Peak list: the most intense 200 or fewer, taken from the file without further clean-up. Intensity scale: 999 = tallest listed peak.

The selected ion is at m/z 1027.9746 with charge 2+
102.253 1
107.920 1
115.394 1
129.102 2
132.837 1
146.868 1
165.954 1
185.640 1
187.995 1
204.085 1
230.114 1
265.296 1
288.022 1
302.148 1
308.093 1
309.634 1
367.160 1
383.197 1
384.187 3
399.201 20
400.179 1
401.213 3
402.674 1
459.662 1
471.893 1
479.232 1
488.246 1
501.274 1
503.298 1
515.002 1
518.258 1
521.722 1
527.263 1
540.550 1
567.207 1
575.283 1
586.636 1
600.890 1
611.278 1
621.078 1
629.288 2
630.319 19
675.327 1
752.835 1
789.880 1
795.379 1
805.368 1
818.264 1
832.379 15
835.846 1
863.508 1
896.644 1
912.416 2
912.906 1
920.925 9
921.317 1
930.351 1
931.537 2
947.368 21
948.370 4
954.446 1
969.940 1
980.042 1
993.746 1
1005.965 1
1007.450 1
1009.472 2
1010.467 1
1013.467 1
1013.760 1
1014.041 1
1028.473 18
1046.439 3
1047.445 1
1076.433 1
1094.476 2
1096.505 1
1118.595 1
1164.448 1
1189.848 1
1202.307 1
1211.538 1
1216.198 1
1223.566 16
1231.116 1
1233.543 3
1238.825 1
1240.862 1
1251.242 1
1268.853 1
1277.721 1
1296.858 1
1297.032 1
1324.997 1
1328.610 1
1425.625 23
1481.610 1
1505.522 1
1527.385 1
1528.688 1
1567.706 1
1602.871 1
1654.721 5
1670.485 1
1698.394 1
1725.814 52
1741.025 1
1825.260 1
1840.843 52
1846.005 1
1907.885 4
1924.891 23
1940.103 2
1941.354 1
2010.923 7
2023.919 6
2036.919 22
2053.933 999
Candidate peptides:
#1 VDDTQFVRFDSDAASPRE, probability 60%
Ion assignments:
- 1725.814: y15+
- 1840.843: y16+
- 1425.625: b12+
- 630.319: y6+
- 1223.566: b10+
- 832.379: y8+
- 920.925: y16++
- 1654.721: b15+
- 1907.885: b17+
- 384.187: y3-NH3+
- 1233.543: y11-NH3+
- 401.213: y3+
- 1094.476: y10+
- 912.416: y16-NH3++
- 488.246: y4+
- 1567.706: b14+
- 805.368: b7+
- 675.327: y12++
- 954.446: b17++

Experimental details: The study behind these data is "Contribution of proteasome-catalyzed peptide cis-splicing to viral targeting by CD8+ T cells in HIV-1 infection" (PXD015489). The sample derives from Homo sapiens. Experimental condition: strain: C8166; material: T cell line cells; treatment: uninfected; extract: HLA class I-bound peptides (W6/32 immunoprecipitation). No digest: the peptides were measured without adding a protease. Spectrometer: Orbitrap Fusion Lumos.